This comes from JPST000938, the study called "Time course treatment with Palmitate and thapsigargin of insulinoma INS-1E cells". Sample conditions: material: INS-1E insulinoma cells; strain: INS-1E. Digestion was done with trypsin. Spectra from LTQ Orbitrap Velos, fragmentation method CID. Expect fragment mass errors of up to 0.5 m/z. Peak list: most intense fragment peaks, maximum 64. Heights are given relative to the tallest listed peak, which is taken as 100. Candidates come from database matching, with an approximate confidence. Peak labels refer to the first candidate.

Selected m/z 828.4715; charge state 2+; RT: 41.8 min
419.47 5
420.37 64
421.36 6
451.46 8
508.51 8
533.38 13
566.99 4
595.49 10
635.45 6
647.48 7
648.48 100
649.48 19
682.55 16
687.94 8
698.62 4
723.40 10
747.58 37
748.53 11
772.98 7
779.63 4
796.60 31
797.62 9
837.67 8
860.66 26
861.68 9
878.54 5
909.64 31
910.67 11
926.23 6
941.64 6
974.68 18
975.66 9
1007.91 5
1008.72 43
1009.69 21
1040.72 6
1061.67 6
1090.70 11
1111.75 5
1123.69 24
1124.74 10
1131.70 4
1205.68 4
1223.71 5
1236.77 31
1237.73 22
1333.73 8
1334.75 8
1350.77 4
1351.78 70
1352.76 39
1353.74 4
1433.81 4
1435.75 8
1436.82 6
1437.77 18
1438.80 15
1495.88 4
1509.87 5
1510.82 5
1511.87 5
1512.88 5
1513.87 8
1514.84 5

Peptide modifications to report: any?
Yes, this peptide carries an iTRAQ 8-plex tag on the N-terminus and an iTRAQ 8-plex tag on K10.

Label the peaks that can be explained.
y1 +K[+304.2054] 451.46; y2 +G 508.51; y3 +S 595.49; y4 +S 682.55; y5 +N 796.60; y6 +L 909.64; y7 +V 1008.72; y8 +D 1123.69; y9 +I 1236.77; b1 +[+304.2054]-D 420.37; b2 +I 533.38; b3 +D 648.48; b4 +V 747.58; b5 +L 860.66; b6 +N 974.68; b7 +S 1061.67; b9 +SG 1205.68; y5-NH3 779.63; b8-NH3 1131.70; b1 13C 421.36; b3 13C 649.48; b4 13C 748.53; y5 13C 797.62; b5 13C 861.68; y6 13C 910.67; b6 13C 975.66; y7 13C 1009.69; y8 13C 1124.74; y9 13C 1237.73

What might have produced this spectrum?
{"[+304.2054]-DIDVLNSSGK[+304.2054]": "very strong"}

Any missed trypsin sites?
No missed sites.